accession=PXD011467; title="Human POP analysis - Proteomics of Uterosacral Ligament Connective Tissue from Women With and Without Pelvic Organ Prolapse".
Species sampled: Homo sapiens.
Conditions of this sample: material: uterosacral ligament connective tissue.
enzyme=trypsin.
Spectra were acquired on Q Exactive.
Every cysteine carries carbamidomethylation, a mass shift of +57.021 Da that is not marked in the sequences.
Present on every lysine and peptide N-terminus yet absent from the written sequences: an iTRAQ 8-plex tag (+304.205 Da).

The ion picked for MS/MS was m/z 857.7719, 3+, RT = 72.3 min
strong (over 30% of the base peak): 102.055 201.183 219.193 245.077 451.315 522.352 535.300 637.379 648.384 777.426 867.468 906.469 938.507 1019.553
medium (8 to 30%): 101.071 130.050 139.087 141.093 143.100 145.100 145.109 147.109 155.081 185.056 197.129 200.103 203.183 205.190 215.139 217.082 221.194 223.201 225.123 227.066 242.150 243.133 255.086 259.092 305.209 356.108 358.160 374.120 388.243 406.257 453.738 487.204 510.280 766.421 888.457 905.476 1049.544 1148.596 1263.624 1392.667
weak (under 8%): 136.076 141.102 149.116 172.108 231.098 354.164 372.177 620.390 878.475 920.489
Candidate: TQ[Deamidated]LEELEDELQATEDAK [secure, 99%]
Mods: deamidation on Q2; Elemental formula: C95[13C]14H179N25[15N]2O43; Calculated monoisotopic mass: 2570.3060 Da; Mass error: -4.7 ppm; Share of listed intensity explained: 73%; Order not fixed by the main ion series: L10-Q11
Annotation: 101.071: imm(Q), 102.055: imm(E), 172.108: int QA-CO, 200.103: int QA, 215.139: int Q[Deamidated]L-CO, 217.082: int ED-CO, 227.066: int ED-H2O, 231.098: int TE, 242.150: int LQ, 243.133: int Q[Deamidated]L, 245.077: int ED, 259.092: int EE, 305.209: whole tag, 354.164: int Q[Deamidated]LE-H2O, 356.108: int EDE-H2O, 358.160: int LED, 372.177: int Q[Deamidated]LE, 374.120: int EDE, 406.257: b1, 451.315: y1, 487.204: int ELED, 522.352: y2, 535.300: b2, 620.390: a3, 637.379: y3, 648.384: b3, 766.421: y4, 777.426: b4, 867.468: y5, 878.475: a5, 888.457: b5-H2O, 906.469: b5, 920.489: y6-H2O, 938.507: y6, 1019.553: b6, 1049.544: y7-NH3, 1148.596: b7, 1263.624: b8, 1392.667: b9